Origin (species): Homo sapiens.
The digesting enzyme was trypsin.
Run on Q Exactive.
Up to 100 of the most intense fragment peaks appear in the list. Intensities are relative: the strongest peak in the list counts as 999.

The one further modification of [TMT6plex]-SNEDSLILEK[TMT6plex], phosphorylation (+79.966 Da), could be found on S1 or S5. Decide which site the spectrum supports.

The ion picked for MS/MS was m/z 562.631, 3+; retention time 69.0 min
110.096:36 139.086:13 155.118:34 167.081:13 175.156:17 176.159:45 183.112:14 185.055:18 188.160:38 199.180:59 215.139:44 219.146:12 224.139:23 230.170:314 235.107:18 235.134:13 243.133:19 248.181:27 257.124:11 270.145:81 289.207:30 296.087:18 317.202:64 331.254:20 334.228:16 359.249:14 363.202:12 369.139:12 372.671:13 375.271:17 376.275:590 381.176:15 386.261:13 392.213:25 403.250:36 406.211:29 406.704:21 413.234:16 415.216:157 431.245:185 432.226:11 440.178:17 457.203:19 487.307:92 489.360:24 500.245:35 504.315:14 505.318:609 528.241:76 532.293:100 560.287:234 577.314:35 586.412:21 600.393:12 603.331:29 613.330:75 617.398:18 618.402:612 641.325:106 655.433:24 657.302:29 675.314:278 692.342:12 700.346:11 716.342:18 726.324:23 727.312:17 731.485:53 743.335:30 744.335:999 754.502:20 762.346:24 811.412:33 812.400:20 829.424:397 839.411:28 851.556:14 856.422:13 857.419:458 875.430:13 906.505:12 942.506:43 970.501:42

Supporting ion data: b2 at 431.245, b3 at 560.287 and b4 at 675.314. Fit: S5, not S1. So it is S5: [TMT6plex]-SNEDS[Phospho]LILEK[TMT6plex].

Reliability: firm, 99%
Peaks accounted for: 376.275 [y1], 505.318 [y2], 618.402 [y3], 731.485 [y4], 317.202 [b1], 431.245 [b2], 560.287 [b3], 675.314 [b4], 359.249 [y1-NH3], 487.307 [y2-H2O], 600.393 [y3-H2O], 413.234 [b2-H2O], 657.302 [b4-H2O], 744.335 [b5-H3PO4], 857.419 [b6-H3PO4], 970.501 [b7-H3PO4], 289.207 [a1], 403.250 [a2], 532.293 [a3], 215.139 [int. LE-CO], 243.133 [int. LE], 230.170 [whole tag]